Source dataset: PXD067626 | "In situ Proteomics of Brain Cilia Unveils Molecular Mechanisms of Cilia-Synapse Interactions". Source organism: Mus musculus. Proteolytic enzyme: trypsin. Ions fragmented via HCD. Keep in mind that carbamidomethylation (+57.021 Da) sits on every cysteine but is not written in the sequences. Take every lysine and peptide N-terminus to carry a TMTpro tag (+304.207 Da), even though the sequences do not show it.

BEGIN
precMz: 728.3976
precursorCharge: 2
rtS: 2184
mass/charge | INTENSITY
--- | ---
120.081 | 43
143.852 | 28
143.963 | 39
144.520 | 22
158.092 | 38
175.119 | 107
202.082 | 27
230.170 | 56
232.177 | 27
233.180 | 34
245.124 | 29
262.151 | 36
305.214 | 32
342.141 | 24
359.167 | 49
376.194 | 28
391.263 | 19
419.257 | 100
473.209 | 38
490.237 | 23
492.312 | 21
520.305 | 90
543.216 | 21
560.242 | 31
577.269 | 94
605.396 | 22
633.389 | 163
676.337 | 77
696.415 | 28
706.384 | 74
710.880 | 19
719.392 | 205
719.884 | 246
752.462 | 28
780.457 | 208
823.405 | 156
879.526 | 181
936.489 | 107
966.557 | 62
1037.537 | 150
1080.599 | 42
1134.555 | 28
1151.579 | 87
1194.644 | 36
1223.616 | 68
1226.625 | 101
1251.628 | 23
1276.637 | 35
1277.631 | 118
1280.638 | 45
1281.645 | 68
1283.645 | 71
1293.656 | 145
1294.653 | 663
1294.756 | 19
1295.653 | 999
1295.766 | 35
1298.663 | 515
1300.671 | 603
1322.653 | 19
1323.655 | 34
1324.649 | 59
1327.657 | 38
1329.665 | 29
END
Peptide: NTLFVSNNSR (prob. 99%)
Molecular formula: C56[13C]7H103N17[15N]2O20
Precursor error: +0.3 ppm
Intensity explained: 37%
Backbone bonds with an ion: 9 of 9
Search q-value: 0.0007
Protein: Chronophin (Pdxp, P60487)
Residues: 53-62
Species: Mus musculus
Observed mass: 1454.781 Da
Assigned peaks:
m/z 719.88: precursor-NH3^2
m/z 780.46: b4
m/z 719.39: precursor-H2O^2
m/z 879.53: b5
m/z 633.39: b3
m/z 823.41: y7
m/z 1037.54: y9
m/z 175.12: y1
m/z 936.49: y8
m/z 419.26: b1
m/z 577.27: y5
m/z 520.31: b2
m/z 676.34: y6
m/z 966.56: b6
m/z 359.17: y3-NH3
m/z 120.08: imm(F)
m/z 1080.60: b7
m/z 473.21: y4-NH3
m/z 158.09: y1-NH3
m/z 262.15: y2
m/z 1194.64: b8
m/z 305.21: intact tag
m/z 560.24: y5-NH3
m/z 245.12: y2-NH3
m/z 752.46: a4
m/z 376.19: y3
m/z 490.24: y4
m/z 605.40: a3
m/z 492.31: a2
m/z 391.26: a1